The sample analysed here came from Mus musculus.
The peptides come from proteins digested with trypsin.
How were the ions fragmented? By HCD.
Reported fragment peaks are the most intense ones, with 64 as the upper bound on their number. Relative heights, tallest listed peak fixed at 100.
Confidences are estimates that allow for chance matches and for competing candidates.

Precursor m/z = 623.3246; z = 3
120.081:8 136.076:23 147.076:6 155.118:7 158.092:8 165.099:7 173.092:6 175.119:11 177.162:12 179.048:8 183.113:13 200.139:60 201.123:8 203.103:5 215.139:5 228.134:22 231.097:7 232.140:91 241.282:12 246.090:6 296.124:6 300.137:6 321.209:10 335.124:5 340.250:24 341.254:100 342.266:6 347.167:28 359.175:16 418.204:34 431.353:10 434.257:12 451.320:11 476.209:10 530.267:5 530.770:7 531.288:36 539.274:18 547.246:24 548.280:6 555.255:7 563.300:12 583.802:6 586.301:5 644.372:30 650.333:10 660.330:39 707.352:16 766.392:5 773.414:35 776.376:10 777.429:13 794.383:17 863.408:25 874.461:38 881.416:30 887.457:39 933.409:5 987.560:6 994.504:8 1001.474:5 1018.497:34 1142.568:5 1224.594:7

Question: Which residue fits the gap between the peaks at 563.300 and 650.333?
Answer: For a gap of 87.033, the match is serine (S), with residue mass 87.032.

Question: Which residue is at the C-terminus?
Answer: Arginine (R)

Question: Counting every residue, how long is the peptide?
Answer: 15 residues long.

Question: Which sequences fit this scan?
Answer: [TMTpro]-EESGSSLTEILADGR - near certain

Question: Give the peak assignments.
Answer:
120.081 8 ?
136.076 23 ?
147.076 6 ?
155.118 7 ?
158.092 8 y1-NH3
165.099 7 ?
173.092 6 ?
175.119 11 y1
177.162 12 ?
179.048 8 ?
183.113 13 int. SL-H2O
200.139 60 ?
201.123 8 int. SL
203.103 5 int. TE-CO
215.139 5 int. LT
228.134 22 ?
231.097 7 int. TE
232.140 91 y2
241.282 12 ?
246.090 6 ?
296.124 6 ?
300.137 6 ?
321.209 10 ?
335.124 5 ?
340.250 24 ?
341.254 100 ?
342.266 6 ?
347.167 28 y3
359.175 16 ?
418.204 34 y4
431.353 10 ?
434.257 12 b1
451.320 11 ?
476.209 10 ?
530.267 5 ?
530.770 7 ?
531.288 36 y5
539.274 18 ?
547.246 24 ?
548.280 6 ?
555.255 7 ?
563.300 12 b2
583.802 6 ?
586.301 5 ?
644.372 30 y6
650.333 10 b3
660.330 39 ?
707.352 16 b4
766.392 5 a5
773.414 35 y7
776.376 10 b5-H2O
777.429 13 ?
794.383 17 b5
863.408 25 b6-H2O
874.461 38 y8
881.416 30 b6
887.457 39 ?
933.409 5 ?
987.560 6 ?
994.504 8 b7
1001.474 5 ?
1018.497 34 ?
1142.568 5 ?
1224.594 7 b9

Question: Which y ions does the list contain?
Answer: y1, y2, y3, y4, y5, y6, y7 and y8.

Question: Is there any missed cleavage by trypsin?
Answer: No, none.